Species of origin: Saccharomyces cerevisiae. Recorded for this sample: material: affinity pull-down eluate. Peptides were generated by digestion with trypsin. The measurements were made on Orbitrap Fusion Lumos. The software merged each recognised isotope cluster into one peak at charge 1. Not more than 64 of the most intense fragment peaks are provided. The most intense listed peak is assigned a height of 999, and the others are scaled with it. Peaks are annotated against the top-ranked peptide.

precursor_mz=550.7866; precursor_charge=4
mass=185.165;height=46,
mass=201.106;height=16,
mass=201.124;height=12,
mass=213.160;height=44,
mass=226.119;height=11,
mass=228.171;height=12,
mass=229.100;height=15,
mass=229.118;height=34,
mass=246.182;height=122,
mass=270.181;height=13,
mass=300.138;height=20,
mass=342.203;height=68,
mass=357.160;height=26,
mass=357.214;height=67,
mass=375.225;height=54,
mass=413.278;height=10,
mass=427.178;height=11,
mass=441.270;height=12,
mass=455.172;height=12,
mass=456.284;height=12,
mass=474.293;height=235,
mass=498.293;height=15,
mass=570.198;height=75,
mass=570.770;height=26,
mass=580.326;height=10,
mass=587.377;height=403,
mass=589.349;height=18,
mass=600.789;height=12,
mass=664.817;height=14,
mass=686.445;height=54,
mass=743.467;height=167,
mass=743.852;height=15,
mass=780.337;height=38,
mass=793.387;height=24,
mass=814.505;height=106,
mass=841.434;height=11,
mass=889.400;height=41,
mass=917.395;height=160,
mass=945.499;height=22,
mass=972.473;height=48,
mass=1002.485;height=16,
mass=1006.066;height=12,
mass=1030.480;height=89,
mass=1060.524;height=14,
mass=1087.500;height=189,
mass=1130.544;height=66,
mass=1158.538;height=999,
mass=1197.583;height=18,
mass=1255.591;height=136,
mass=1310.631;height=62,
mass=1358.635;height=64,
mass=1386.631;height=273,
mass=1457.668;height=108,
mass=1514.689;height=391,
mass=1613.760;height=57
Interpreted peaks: 1158.538 b11+ | 587.377 y5+ | 1514.689 b15+ | 1386.631 b13+ | 474.293 y4+ | 1087.500 b10+ | 743.467 y7+ | 917.395 b8+ | 1255.591 b12+ | 246.182 y2+ | 1457.668 b14+ | 814.505 y8+ | 1030.480 b9+ | 570.198 b5+ | 342.203 int(IVE) | 357.214 y3-H2O+ | 1130.544 a11+ | 1358.635 a13+ | 1613.760 b16+ | 375.225 y3+ | 686.445 y6+ | 185.165 int(VI-CO) | 213.160 int(VI) | 889.400 a8+ | 780.337 b7+ | 229.118 int(VE) | 357.160 int(GAPM) | 570.770 b11-H2O++ | 300.138 int(APM) | 589.349 int(PLHIGA) | 201.106 int(PM-CO) | 1002.485 a9+ | 229.100 int(PM) | 270.181 int(GVI) | 441.270 int(VIVE) | 201.124 int(VE-CO) | 228.171 y2-H2O+ | 455.172 b4+ | 456.284 y4-H2O+ | 427.178 a4+ | 226.119 int(GAP)
Peptide matches:
1. ADMHDPLHIGAPMAGVIVEVK (0.99)
Formula: C97H158N26O28S2
Calculated monoisotopic mass: 2199.1180 Da
Error: -0.3 ppm
Share of listed intensity explained: 94%
Bonds covered: 15 of 20
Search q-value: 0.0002
Source protein: Pyruvate carboxylase 1 (PYC1, P11154)
Location: 1095-1115
Neutral mass: 2199.117 Da
Order not shown by the fragments: A1-H4, P6-L7, V20-K21